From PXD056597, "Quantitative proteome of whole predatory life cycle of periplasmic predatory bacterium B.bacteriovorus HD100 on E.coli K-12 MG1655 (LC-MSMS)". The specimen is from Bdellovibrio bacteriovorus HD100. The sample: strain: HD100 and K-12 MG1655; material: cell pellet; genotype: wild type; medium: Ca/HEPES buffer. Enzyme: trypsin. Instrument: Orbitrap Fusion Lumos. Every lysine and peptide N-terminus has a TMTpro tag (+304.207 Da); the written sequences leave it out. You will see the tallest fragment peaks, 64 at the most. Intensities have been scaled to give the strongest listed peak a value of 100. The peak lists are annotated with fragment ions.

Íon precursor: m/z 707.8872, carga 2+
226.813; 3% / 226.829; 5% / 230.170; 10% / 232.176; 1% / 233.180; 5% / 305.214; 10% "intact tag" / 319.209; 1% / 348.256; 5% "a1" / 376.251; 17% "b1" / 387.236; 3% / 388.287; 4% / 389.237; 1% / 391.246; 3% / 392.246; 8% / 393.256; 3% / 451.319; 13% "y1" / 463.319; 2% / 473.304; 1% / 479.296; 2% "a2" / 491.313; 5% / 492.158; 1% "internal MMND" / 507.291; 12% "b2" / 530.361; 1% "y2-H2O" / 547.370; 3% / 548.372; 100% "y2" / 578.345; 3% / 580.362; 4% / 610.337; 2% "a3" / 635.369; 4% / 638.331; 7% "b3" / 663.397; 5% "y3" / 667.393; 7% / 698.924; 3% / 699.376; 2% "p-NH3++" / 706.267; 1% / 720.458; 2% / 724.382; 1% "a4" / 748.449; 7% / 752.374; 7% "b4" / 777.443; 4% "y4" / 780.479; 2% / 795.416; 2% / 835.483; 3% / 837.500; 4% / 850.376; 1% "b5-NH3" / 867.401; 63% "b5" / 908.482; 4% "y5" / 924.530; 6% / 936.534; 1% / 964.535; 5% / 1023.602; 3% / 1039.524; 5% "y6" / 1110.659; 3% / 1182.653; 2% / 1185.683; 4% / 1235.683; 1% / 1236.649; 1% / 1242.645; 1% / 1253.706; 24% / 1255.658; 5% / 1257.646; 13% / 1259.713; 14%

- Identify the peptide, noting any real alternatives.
  AMMNDPK
How sure: confident
Further peaks fit a co-eluting peptide: SVSGLSEK (2+), giving b2 491.313, b3 578.345, y2 580.362, b4 635.369, y3 667.393, b5 748.449, y4 780.479, b6 835.483, y5 837.500, y6 924.530, y7 1023.602